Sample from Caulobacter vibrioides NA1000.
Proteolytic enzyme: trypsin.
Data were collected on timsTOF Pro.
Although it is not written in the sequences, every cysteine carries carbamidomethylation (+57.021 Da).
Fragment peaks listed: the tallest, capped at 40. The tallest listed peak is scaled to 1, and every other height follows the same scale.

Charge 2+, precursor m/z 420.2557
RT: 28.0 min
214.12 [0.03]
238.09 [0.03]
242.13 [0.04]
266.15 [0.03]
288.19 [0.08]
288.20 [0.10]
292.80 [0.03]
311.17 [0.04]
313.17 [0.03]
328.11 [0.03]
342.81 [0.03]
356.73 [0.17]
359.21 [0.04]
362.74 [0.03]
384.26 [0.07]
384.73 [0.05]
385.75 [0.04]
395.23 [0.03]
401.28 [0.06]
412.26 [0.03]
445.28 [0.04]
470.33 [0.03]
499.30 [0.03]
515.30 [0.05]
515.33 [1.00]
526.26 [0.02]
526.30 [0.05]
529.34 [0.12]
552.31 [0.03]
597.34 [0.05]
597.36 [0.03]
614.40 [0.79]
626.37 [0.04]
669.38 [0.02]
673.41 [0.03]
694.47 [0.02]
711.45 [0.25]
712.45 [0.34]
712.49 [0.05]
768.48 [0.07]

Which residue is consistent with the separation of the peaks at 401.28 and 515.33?
Gap: 114.05 | Match: asparagine (N) | Residue mass: 114.04

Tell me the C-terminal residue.
R, that is, arginine.

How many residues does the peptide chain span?
8 amino acid residues.

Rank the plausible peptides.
{"AGPVNILR": 0.99}

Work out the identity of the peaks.
288.20 y2, 401.28 y3, 515.33 y4, 614.40 y5, 711.45 y6, 768.48 y7, 552.31 b6, 384.26 y3-NH3

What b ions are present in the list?
b6.